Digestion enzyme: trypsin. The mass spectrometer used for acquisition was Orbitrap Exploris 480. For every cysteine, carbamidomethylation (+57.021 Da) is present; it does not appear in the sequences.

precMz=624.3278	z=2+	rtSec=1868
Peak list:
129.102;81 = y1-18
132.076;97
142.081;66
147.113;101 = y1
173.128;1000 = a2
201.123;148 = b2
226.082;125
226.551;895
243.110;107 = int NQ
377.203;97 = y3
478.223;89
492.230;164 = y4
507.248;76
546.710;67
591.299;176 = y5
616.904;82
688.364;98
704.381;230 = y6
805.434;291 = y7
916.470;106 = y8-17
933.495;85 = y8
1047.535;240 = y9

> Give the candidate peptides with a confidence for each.
SINQTLVDTEK
Match confidence: 0.99
Other possibilities: -

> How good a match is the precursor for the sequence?
The theoretical m/z is 624.3275, which gives an error of +0.4 ppm.